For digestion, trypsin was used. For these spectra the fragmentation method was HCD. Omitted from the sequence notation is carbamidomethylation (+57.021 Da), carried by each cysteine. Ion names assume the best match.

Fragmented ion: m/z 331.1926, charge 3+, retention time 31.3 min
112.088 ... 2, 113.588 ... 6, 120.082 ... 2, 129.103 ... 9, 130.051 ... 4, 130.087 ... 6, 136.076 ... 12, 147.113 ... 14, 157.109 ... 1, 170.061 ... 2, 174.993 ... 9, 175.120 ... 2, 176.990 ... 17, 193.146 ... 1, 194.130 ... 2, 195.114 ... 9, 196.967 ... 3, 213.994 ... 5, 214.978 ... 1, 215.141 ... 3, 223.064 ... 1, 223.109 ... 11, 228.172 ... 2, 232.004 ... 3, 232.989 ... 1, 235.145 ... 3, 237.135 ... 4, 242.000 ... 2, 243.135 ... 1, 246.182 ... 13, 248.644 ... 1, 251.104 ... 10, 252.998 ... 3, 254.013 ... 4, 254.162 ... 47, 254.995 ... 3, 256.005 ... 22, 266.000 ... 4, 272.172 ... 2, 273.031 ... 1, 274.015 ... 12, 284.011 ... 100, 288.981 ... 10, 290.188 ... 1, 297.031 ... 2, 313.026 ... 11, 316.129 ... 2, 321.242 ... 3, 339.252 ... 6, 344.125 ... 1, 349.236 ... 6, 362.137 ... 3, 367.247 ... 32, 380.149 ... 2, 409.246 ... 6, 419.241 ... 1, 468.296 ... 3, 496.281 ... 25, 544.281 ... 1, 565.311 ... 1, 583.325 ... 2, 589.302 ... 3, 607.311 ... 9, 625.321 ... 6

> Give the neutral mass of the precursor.
Multiplying (m/z − 1.00728) by 3 gives a neutral mass of 990.556 Da.

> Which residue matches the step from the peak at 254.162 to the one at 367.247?
Observed 113.085, residue mass 113.084, matched to leucine or isoleucine (L/I).

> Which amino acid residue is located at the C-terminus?
Lysine, i.e. K.

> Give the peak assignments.
y1 +K at 147.113 | y2 +V at 246.182 | y3 +Y at 409.246 | y5 +ES at 625.321 | b2 +RP at 254.162 | b3 +L at 367.247 | b5 +ES at 583.325 | y1-H2O at 129.103 | y1-NH3 at 130.087 | y2-H2O at 228.172 | y5-H2O at 607.311 | b2-NH3 at 237.135 | b3-H2O at 349.236 | b3-H2O^2 at 175.120 | b5-H2O at 565.311 | a3 at 339.252 | prec^2 at 496.281 | int ESY-H2O at 362.137 | int ESY at 380.149 | immonium R-NH3 at 112.088 | immonium Y at 136.076

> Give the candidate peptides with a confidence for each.
1. RPLESYVK	99%

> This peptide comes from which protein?
Polypeptide N-acetylgalactosaminyltransferase 1 (GALNT1, Q10472), residues 165 to 172.

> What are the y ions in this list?
y1, y2, y3 and y5.

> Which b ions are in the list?
b2, b3 and b5.

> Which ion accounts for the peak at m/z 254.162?
m/z: 254.162 | Ion: b2 | Description: the first 2 residues (RP), charge 1+